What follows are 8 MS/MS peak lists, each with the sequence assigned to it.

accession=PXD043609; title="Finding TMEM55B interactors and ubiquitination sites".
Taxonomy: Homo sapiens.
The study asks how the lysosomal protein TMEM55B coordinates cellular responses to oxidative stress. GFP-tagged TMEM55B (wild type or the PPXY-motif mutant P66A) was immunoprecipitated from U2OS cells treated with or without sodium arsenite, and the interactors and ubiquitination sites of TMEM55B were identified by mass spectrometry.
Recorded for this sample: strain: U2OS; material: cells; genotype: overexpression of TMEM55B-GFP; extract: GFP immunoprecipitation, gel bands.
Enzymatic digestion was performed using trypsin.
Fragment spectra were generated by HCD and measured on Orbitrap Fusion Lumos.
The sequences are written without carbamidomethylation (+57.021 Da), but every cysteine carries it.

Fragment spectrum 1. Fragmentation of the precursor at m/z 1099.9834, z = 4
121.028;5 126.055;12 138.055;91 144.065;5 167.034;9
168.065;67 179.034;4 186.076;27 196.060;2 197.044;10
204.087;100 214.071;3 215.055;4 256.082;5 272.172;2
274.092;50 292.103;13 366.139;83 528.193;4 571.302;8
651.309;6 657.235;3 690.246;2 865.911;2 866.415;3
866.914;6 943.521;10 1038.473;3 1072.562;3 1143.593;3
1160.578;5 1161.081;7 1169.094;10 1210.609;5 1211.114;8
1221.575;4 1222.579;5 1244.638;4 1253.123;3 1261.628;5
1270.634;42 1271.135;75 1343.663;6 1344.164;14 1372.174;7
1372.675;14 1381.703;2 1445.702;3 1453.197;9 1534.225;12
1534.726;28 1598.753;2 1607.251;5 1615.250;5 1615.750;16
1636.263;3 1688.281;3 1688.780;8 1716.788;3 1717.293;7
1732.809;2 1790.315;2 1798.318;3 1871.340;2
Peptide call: VWDTAVGLN(HexNAc4Hex5Fuc1NeuAc1)HTAEPSLQTLER
Conf.: strong, 90%
Theoretical neutral mass: 4395.9110 Da | Intensity explained: 80%
Annotation:
121.028;5(n/a) 126.055;12(n/a) 138.055;91(oxonium HexNAc fragment) 144.065;5(oxonium HexNAc fragment) 167.034;9(n/a)
168.065;67(oxonium HexNAc-2H2O) 179.034;4(n/a) 186.076;27(oxonium HexNAc-H2O) 196.060;2(n/a) 197.044;10(n/a)
204.087;100(oxonium HexNAc) 214.071;3(n/a) 215.055;4(n/a) 256.082;5(n/a) 272.172;2(n/a)
274.092;50(oxonium NeuAc-H2O) 292.103;13(oxonium NeuAc) 366.139;83(oxonium HexHexNAc) 528.193;4(oxonium Hex2HexNAc) 571.302;8(n/a)
651.309;6(n/a) 657.235;3(oxonium HexHexNAcNeuAc) 690.246;2(n/a) 865.911;2(n/a) 866.415;3(n/a)
866.914;6(n/a) 943.521;10(y8) 1038.473;3(n/a) 1072.562;3(y9) 1143.593;3(y10)
1160.578;5(n/a) 1161.081;7(n/a) 1169.094;10(Y0^2) 1210.609;5(n/a) 1211.114;8(n/a)
1221.575;4(n/a) 1222.579;5(n/a) 1244.638;4(y11) 1253.123;3(n/a) 1261.628;5(n/a)
1270.634;42(Y1^2) 1271.135;75(Y1^2 isotope) 1343.663;6(Y1+Fuc^2) 1344.164;14(Y1+Fuc^2 isotope) 1372.174;7(Y2^2)
1372.675;14(Y2^2 isotope) 1381.703;2(y12) 1445.702;3(n/a) 1453.197;9(Y3^2) 1534.225;12(Y4^2)
1534.726;28(Y4^2 isotope) 1598.753;2(n/a) 1607.251;5(n/a) 1615.250;5(Y5^2) 1615.750;16(Y5^2 isotope)
1636.263;3(n/a) 1688.281;3(n/a) 1688.780;8(n/a) 1716.788;3(n/a) 1717.293;7(n/a)
1732.809;2(n/a) 1790.315;2(n/a) 1798.318;3(n/a) 1871.340;2(n/a)

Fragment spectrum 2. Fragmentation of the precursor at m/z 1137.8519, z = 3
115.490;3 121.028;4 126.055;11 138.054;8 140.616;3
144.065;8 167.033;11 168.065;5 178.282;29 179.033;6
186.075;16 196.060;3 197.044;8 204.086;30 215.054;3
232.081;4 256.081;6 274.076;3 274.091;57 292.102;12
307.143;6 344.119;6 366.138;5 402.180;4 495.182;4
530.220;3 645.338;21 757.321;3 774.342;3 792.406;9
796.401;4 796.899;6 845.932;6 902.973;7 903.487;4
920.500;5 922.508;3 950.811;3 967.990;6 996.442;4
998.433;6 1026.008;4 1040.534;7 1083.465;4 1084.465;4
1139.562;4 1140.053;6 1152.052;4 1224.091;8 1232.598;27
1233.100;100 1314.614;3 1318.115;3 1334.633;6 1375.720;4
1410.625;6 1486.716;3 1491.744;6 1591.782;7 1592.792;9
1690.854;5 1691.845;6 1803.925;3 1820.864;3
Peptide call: SVNNDMIVTDNNGAVKFPQLCK + O-linked sugar of composition HexNAc1Hex1NeuAc2 (+947.323 Da) (site open)
Conf.: strong, 90%
Annotation:
115.490;3(n/a) 121.028;4(n/a) 126.055;11(n/a) 138.054;8(oxonium HexNAc fragment) 140.616;3(n/a)
144.065;8(oxonium HexNAc fragment) 167.033;11(n/a) 168.065;5(oxonium HexNAc-2H2O) 178.282;29(n/a) 179.033;6(n/a)
186.075;16(oxonium HexNAc-H2O) 196.060;3(n/a) 197.044;8(n/a) 204.086;30(oxonium HexNAc) 215.054;3(n/a)
232.081;4(n/a) 256.081;6(n/a) 274.076;3(n/a) 274.091;57(oxonium NeuAc-H2O) 292.102;12(oxonium NeuAc)
307.143;6(y2) 344.119;6(int. NND) 366.138;5(oxonium HexHexNAc) 402.180;4(int. QLC) 495.182;4(n/a)
530.220;3(b5) 645.338;21(y5) 757.321;3(b7-NH3) 774.342;3(b7) 792.406;9(y6)
796.401;4(y14^2) 796.899;6(y14^2 isotope) 845.932;6(y15^2) 902.973;7(n/a) 903.487;4(n/a)
920.500;5(y7) 922.508;3(n/a) 950.811;3(n/a) 967.990;6(y17^2) 996.442;4(n/a)
998.433;6(n/a) 1026.008;4(n/a) 1040.534;7(n/a) 1083.465;4(n/a) 1084.465;4(n/a)
1139.562;4(n/a) 1140.053;6(n/a) 1152.052;4(n/a) 1224.091;8(n/a) 1232.598;27(Y0^2)
1233.100;100(n/a) 1314.614;3(n/a) 1318.115;3(n/a) 1334.633;6(n/a) 1375.720;4(y12)
1410.625;6(n/a) 1486.716;3(n/a) 1491.744;6(n/a) 1591.782;7(y14) 1592.792;9(y14 isotope)
1690.854;5(y15) 1691.845;6(y15 isotope) 1803.925;3(y16) 1820.864;3(n/a)

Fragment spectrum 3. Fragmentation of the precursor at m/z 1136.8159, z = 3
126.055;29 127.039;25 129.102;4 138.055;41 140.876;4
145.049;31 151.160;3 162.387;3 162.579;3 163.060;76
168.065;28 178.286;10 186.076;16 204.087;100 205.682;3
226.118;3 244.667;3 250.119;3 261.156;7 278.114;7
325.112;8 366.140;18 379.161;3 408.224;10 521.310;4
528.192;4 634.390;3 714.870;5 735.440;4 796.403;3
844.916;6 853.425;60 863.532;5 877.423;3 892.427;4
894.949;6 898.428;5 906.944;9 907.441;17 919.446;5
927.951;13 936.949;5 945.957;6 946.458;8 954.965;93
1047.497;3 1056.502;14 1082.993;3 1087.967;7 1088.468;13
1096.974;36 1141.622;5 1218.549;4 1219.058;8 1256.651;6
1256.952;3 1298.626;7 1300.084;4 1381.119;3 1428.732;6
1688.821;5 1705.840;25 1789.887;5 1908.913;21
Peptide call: N(HexNAc2Hex8)YTADYDKTLIFNK
Conf.: strong, 90%
Theoretical neutral mass: 3407.4172 Da | Intensity explained: 58%
Annotation:
126.055;29(n/a) 127.039;25(n/a) 129.102;4(y1-H2O) 138.055;41(oxonium HexNAc fragment) 140.876;4(n/a)
145.049;31(n/a) 151.160;3(n/a) 162.387;3(n/a) 162.579;3(n/a) 163.060;76(n/a)
168.065;28(oxonium HexNAc-2H2O) 178.286;10(n/a) 186.076;16(oxonium HexNAc-H2O) 204.087;100(oxonium HexNAc) 205.682;3(n/a)
226.118;3(n/a) 244.667;3(n/a) 250.119;3(a2) 261.156;7(y2) 278.114;7(b2)
325.112;8(n/a) 366.140;18(oxonium HexHexNAc) 379.161;3(b3) 408.224;10(y3) 521.310;4(y4)
528.192;4(oxonium Hex2HexNAc) 634.390;3(y5) 714.870;5(y12^2) 735.440;4(y6) 796.403;3(y13^2)
844.916;6(n/a) 853.425;60(Y0^2) 863.532;5(y7) 877.423;3(n/a) 892.427;4(n/a)
894.949;6(n/a) 898.428;5(n/a) 906.944;9(n/a) 907.441;17(n/a) 919.446;5(n/a)
927.951;13(n/a) 936.949;5(n/a) 945.957;6(n/a) 946.458;8(n/a) 954.965;93(Y1^2)
1047.497;3(n/a) 1056.502;14(Y2^2) 1082.993;3(n/a) 1087.967;7(n/a) 1088.468;13(n/a)
1096.974;36(n/a) 1141.622;5(y9) 1218.549;4(Y4^2) 1219.058;8(Y4^2 isotope) 1256.651;6(y10)
1256.952;3(n/a) 1298.626;7(b11) 1300.084;4(n/a) 1381.119;3(n/a) 1428.732;6(y12)
1688.821;5(n/a) 1705.840;25(Y0) 1789.887;5(n/a) 1908.913;21(Y1)

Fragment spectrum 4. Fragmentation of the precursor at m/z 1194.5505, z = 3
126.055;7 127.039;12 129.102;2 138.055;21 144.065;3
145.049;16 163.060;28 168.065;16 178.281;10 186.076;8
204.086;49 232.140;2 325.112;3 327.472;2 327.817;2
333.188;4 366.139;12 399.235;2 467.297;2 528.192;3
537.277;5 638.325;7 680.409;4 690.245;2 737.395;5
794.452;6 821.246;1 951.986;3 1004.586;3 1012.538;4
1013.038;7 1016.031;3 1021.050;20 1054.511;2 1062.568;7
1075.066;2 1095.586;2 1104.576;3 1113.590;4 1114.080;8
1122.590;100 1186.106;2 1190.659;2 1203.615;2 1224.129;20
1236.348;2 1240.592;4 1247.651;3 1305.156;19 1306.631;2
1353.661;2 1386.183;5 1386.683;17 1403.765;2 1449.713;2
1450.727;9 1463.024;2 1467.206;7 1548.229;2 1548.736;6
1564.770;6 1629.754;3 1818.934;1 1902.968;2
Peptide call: VNKGPLANPIWN(HexNAc2Hex7)VTGFTGR
Conf.: strong, 90%
Theoretical neutral mass: 3580.6190 Da | Intensity explained: 63%
Annotation:
126.055;7(n/a) 127.039;12(n/a) 129.102;2(n/a) 138.055;21(oxonium HexNAc fragment) 144.065;3(oxonium HexNAc fragment)
145.049;16(n/a) 163.060;28(n/a) 168.065;16(oxonium HexNAc-2H2O) 178.281;10(n/a) 186.076;8(oxonium HexNAc-H2O)
204.086;49(oxonium HexNAc) 232.140;2(y2) 325.112;3(n/a) 327.472;2(n/a) 327.817;2(n/a)
333.188;4(y3) 366.139;12(oxonium HexHexNAc) 399.235;2(b4) 467.297;2(n/a) 528.192;3(oxonium Hex2HexNAc)
537.277;5(y5) 638.325;7(y6) 680.409;4(b7) 690.245;2(n/a) 737.395;5(y7)
794.452;6(b8) 821.246;1(n/a) 951.986;3(n/a) 1004.586;3(b10) 1012.538;4(n/a)
1013.038;7(n/a) 1016.031;3(n/a) 1021.050;20(Y0^2) 1054.511;2(n/a) 1062.568;7(n/a)
1075.066;2(n/a) 1095.586;2(n/a) 1104.576;3(n/a) 1113.590;4(n/a) 1114.080;8(n/a)
1122.590;100(Y1^2) 1186.106;2(n/a) 1190.659;2(b11) 1203.615;2(n/a) 1224.129;20(Y2^2)
1236.348;2(n/a) 1240.592;4(n/a) 1247.651;3(y11) 1305.156;19(Y3^2) 1306.631;2(n/a)
1353.661;2(n/a) 1386.183;5(Y4^2) 1386.683;17(n/a) 1403.765;2(n/a) 1449.713;2(n/a)
1450.727;9(n/a) 1463.024;2(n/a) 1467.206;7(Y5^2) 1548.229;2(n/a) 1548.736;6(n/a)
1564.770;6(n/a) 1629.754;3(n/a) 1818.934;1(n/a) 1902.968;2(n/a)

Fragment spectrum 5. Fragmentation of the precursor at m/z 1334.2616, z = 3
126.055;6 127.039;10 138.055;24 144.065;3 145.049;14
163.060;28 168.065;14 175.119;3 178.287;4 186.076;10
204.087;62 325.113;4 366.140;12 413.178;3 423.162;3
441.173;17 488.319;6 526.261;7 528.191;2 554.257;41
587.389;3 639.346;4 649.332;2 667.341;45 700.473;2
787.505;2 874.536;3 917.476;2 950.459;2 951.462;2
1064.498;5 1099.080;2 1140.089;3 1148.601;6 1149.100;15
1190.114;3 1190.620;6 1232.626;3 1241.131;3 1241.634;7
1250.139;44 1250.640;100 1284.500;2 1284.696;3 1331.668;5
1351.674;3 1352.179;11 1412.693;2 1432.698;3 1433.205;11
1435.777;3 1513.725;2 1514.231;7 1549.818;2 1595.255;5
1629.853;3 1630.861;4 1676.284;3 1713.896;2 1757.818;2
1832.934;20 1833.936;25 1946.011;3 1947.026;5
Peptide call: DSTHIIPGENPFN(HexNAc2Hex8)SSLVSLIR at M+2
Conf.: strong, 90%
Theoretical neutral mass: 3997.7672 Da | Intensity explained: 73%
Annotation:
126.055;6(n/a) 127.039;10(n/a) 138.055;24(oxonium HexNAc fragment) 144.065;3(oxonium HexNAc fragment) 145.049;14(n/a)
163.060;28(n/a) 168.065;14(oxonium HexNAc-2H2O) 175.119;3(y1) 178.287;4(n/a) 186.076;10(oxonium HexNAc-H2O)
204.087;62(oxonium HexNAc) 325.113;4(n/a) 366.140;12(oxonium HexHexNAc) 413.178;3(a4) 423.162;3(b4-H2O)
441.173;17(b4) 488.319;6(y4) 526.261;7(a5) 528.191;2(oxonium Hex2HexNAc) 554.257;41(b5)
587.389;3(y5) 639.346;4(a6) 649.332;2(b6-H2O) 667.341;45(b6) 700.473;2(y6)
787.505;2(y7) 874.536;3(y8) 917.476;2(n/a) 950.459;2(b9) 951.462;2(b9 isotope)
1064.498;5(b10) 1099.080;2(n/a) 1140.089;3(n/a) 1148.601;6(Y0^2) 1149.100;15(Y0^2 isotope)
1190.114;3(n/a) 1190.620;6(n/a) 1232.626;3(n/a) 1241.131;3(n/a) 1241.634;7(n/a)
1250.139;44(Y1^2) 1250.640;100(Y1^2 isotope) 1284.500;2(n/a) 1284.696;3(n/a) 1331.668;5(n/a)
1351.674;3(Y2^2) 1352.179;11(Y2^2 isotope) 1412.693;2(n/a) 1432.698;3(Y3^2) 1433.205;11(Y3^2 isotope)
1435.777;3(n/a) 1513.725;2(Y4^2) 1514.231;7(Y4^2 isotope) 1549.818;2(n/a) 1595.255;5(n/a)
1629.853;3(y15) 1630.861;4(y15 isotope) 1676.284;3(n/a) 1713.896;2(n/a) 1757.818;2(n/a)
1832.934;20(n/a) 1833.936;25(n/a) 1946.011;3(n/a) 1947.026;5(n/a)

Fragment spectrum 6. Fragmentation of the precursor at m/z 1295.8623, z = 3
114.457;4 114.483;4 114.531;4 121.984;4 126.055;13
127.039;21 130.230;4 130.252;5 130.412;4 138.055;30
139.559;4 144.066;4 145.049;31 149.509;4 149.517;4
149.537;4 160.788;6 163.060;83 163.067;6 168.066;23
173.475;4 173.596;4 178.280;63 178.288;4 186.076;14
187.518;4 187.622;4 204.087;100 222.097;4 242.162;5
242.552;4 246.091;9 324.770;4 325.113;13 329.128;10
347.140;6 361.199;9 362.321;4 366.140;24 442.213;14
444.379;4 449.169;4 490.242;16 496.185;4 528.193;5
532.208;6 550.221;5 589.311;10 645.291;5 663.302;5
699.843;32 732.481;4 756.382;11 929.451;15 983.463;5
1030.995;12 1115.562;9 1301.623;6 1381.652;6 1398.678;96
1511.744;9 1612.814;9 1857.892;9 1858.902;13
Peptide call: N(HexNAc2Hex10)MTLPGENGQNLVEWR at M+1
Conf.: strong, 90%
Theoretical neutral mass: 3883.5709 Da | Intensity explained: 57%
Annotation:
114.457;4(n/a) 114.483;4(n/a) 114.531;4(n/a) 121.984;4(n/a) 126.055;13(n/a)
127.039;21(n/a) 130.230;4(n/a) 130.252;5(n/a) 130.412;4(n/a) 138.055;30(oxonium HexNAc fragment)
139.559;4(n/a) 144.066;4(oxonium HexNAc fragment) 145.049;31(n/a) 149.509;4(n/a) 149.517;4(n/a)
149.537;4(n/a) 160.788;6(n/a) 163.060;83(n/a) 163.067;6(n/a) 168.066;23(oxonium HexNAc-2H2O)
173.475;4(n/a) 173.596;4(n/a) 178.280;63(n/a) 178.288;4(n/a) 186.076;14(oxonium HexNAc-H2O)
187.518;4(n/a) 187.622;4(n/a) 204.087;100(oxonium HexNAc) 222.097;4(n/a) 242.162;5(n/a)
242.552;4(n/a) 246.091;9(b2) 324.770;4(n/a) 325.113;13(n/a) 329.128;10(b3-H2O)
347.140;6(b3) 361.199;9(y2) 362.321;4(n/a) 366.140;24(oxonium HexHexNAc) 442.213;14(b4-H2O)
444.379;4(n/a) 449.169;4(n/a) 490.242;16(y3) 496.185;4(n/a) 528.193;5(oxonium Hex2HexNAc)
532.208;6(n/a) 550.221;5(n/a) 589.311;10(y4) 645.291;5(n/a) 663.302;5(n/a)
699.843;32(y12^2) 732.481;4(n/a) 756.382;11(y13^2) 929.451;15(Y0^2) 983.463;5(n/a)
1030.995;12(Y1^2) 1115.562;9(y9) 1301.623;6(y11) 1381.652;6(y12-NH3) 1398.678;96(y12)
1511.744;9(n/a) 1612.814;9(y14) 1857.892;9(Y0) 1858.902;13(Y0 isotope)

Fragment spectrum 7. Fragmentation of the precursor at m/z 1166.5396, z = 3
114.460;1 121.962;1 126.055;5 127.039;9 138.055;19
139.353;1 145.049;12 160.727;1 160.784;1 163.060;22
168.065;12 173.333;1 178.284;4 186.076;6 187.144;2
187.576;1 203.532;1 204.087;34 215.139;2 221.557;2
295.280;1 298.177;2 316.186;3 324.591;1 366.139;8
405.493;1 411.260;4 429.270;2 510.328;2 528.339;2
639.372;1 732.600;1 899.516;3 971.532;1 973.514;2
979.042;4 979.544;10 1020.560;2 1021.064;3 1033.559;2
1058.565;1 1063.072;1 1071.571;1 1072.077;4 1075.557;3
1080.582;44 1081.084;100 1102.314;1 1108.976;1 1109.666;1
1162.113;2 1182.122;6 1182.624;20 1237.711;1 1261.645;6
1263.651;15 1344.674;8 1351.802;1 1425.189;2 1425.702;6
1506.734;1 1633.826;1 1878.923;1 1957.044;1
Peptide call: TLTLVENKPIQLN(HexNAc2Hex7)CSVK
Conf.: strong, 90%
Theoretical neutral mass: 3496.5999 Da | Intensity explained: 64%
Annotation:
114.460;1(n/a) 121.962;1(n/a) 126.055;5(n/a) 127.039;9(n/a) 138.055;19(oxonium HexNAc fragment)
139.353;1(n/a) 145.049;12(n/a) 160.727;1(n/a) 160.784;1(n/a) 163.060;22(n/a)
168.065;12(oxonium HexNAc-2H2O) 173.333;1(n/a) 178.284;4(n/a) 186.076;6(oxonium HexNAc-H2O) 187.144;2(a2)
187.576;1(n/a) 203.532;1(n/a) 204.087;34(oxonium HexNAc) 215.139;2(b2) 221.557;2(n/a)
295.280;1(n/a) 298.177;2(b3-H2O) 316.186;3(b3) 324.591;1(n/a) 366.139;8(oxonium HexHexNAc)
405.493;1(n/a) 411.260;4(b4-H2O) 429.270;2(b4) 510.328;2(b5-H2O) 528.339;2(b5)
639.372;1(b6-H2O) 732.600;1(n/a) 899.516;3(b8) 971.532;1(n/a) 973.514;2(n/a)
979.042;4(Y0^2) 979.544;10(b9-NH3) 1020.560;2(n/a) 1021.064;3(n/a) 1033.559;2(n/a)
1058.565;1(y9) 1063.072;1(n/a) 1071.571;1(n/a) 1072.077;4(n/a) 1075.557;3(n/a)
1080.582;44(Y1^2) 1081.084;100(Y1^2 isotope) 1102.314;1(n/a) 1108.976;1(n/a) 1109.666;1(b10)
1162.113;2(n/a) 1182.122;6(Y2^2) 1182.624;20(n/a) 1237.711;1(b11) 1261.645;6(n/a)
1263.651;15(n/a) 1344.674;8(n/a) 1351.802;1(n/a) 1425.189;2(Y5^2) 1425.702;6(n/a)
1506.734;1(n/a) 1633.826;1(n/a) 1878.923;1(n/a) 1957.044;1(n/a)

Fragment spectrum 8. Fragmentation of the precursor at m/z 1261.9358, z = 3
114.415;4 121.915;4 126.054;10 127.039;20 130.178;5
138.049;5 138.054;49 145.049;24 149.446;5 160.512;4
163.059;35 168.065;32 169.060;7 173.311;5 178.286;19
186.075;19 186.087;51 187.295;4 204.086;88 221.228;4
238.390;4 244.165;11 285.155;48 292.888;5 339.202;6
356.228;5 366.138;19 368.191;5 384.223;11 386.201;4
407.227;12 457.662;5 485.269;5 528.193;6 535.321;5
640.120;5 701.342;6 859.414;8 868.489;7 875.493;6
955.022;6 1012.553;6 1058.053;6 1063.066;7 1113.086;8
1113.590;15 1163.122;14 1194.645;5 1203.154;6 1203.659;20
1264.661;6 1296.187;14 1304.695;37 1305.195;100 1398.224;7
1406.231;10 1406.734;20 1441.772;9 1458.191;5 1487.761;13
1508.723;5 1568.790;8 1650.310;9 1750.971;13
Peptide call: GQVVTTDGTPLVGVN(HexNAc2Hex6)VSFVKYPK
Conf.: strong, 90%
Theoretical neutral mass: 3782.7759 Da | Intensity explained: 61%
Annotation:
114.415;4(n/a) 121.915;4(n/a) 126.054;10(n/a) 127.039;20(n/a) 130.178;5(n/a)
138.049;5(n/a) 138.054;49(oxonium HexNAc fragment) 145.049;24(n/a) 149.446;5(n/a) 160.512;4(n/a)
163.059;35(n/a) 168.065;32(oxonium HexNAc-2H2O) 169.060;7(b2-NH3) 173.311;5(n/a) 178.286;19(n/a)
186.075;19(oxonium HexNAc-H2O) 186.087;51(b2) 187.295;4(n/a) 204.086;88(oxonium HexNAc) 221.228;4(n/a)
238.390;4(n/a) 244.165;11(y2) 285.155;48(b3) 292.888;5(n/a) 339.202;6(n/a)
356.228;5(a4) 366.138;19(oxonium HexHexNAc) 368.191;5(n/a) 384.223;11(b4) 386.201;4(n/a)
407.227;12(y3) 457.662;5(n/a) 485.269;5(b5) 528.193;6(oxonium Hex2HexNAc) 535.321;5(y4)
640.120;5(n/a) 701.342;6(b7) 859.414;8(b9) 868.489;7(y7) 875.493;6(n/a)
955.022;6(n/a) 1012.553;6(n/a) 1058.053;6(n/a) 1063.066;7(n/a) 1113.086;8(n/a)
1113.590;15(n/a) 1163.122;14(n/a) 1194.645;5(n/a) 1203.154;6(Y0^2) 1203.659;20(n/a)
1264.661;6(n/a) 1296.187;14(n/a) 1304.695;37(Y1^2) 1305.195;100(Y1^2 isotope) 1398.224;7(n/a)
1406.231;10(Y2^2) 1406.734;20(Y2^2 isotope) 1441.772;9(n/a) 1458.191;5(n/a) 1487.761;13(n/a)
1508.723;5(n/a) 1568.790;8(n/a) 1650.310;9(n/a) 1750.971;13(n/a)